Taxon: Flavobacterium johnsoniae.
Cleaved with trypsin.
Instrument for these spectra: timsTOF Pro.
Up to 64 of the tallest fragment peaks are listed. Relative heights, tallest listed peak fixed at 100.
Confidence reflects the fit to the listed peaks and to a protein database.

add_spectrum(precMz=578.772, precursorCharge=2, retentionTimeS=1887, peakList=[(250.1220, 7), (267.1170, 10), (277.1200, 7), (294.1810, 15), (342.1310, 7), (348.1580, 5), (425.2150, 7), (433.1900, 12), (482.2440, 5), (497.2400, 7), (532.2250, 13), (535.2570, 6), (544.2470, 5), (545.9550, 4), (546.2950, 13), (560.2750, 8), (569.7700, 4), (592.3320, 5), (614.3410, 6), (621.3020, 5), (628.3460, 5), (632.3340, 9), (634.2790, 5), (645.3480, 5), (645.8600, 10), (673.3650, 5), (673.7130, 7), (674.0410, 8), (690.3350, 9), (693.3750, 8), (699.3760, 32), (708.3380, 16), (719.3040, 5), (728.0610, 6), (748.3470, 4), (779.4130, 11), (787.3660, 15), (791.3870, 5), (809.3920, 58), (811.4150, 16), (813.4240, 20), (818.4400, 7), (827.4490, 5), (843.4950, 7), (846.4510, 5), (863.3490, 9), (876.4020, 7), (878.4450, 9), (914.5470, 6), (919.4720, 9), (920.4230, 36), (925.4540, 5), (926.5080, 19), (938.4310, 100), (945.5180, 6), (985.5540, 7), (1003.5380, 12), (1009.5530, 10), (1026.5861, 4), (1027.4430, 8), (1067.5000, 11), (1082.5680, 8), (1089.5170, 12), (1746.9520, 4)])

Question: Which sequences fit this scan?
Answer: AFETEPGMFK
Match probability: 99%
Lower-ranked matches: nothing close

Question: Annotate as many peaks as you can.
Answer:
* 294.1810 = y2
* 348.1580 = b3
* 425.2150 = y3
* 433.1900 = int. PGMF
* 482.2440 = y4
* 569.7700 = parent-H2O²⁺
* 690.3350 = y6-H2O
* 708.3380 = y6
* 791.3870 = y7-H2O
* 809.3920 = y7
* 863.3490 = b8
* 920.4230 = y8-H2O
* 938.4310 = y8
* 1067.5000 = y9-H2O

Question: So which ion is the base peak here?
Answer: What appears at m/z 938.4310 is y8, namely the last 8 residues (ETEPGMFK), charge 1+.